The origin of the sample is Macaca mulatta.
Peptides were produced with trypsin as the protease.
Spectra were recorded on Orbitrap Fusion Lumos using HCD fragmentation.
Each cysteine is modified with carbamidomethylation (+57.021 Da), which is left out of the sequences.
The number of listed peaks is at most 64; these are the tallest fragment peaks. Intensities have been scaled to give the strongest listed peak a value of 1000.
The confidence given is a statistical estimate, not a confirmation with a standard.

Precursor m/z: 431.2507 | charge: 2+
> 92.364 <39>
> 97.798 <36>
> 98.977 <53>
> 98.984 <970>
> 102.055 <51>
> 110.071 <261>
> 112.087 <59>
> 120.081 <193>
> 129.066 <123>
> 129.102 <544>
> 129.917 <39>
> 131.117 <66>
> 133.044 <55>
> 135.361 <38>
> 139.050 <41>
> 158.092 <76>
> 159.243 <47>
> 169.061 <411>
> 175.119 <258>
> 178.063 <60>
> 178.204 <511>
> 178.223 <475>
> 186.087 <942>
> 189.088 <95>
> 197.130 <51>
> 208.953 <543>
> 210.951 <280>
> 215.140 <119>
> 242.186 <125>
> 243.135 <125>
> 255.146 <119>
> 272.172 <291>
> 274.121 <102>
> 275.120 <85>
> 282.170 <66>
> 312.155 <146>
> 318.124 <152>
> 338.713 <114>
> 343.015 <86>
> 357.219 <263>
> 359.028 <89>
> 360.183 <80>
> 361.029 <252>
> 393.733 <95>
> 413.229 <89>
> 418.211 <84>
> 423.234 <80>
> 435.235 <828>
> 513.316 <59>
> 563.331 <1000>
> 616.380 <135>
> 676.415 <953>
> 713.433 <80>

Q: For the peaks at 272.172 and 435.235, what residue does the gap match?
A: The residue mass of tyrosine (Y) is 163.063, which matches the gap of 163.063.

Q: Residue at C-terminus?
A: Arginine, symbol R.

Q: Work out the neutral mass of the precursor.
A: First m/z − 1.00728, then × 2: 860.487 Da.

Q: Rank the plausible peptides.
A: GQLKYPR, 98%

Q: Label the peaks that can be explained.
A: 563.331 -> y4; 676.415 -> y5; 186.087 -> b2; 435.235 -> y3; 169.061 -> b2-NH3; 272.172 -> y2; 175.119 -> y1; 242.186 -> int(LK); 255.146 -> y2-NH3; 338.713 -> y5(2+); 418.211 -> y3-NH3; 158.092 -> a2; 282.170 -> y4(2+); 112.087 -> imm(R-NH3)

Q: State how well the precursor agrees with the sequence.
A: We calculate m/z 431.2507, so the error is 0.0 ppm.

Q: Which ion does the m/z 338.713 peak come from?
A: The peak at m/z 338.713 is assigned to y5(2+), which represents the last 5 residues (LKYPR), charge 2+.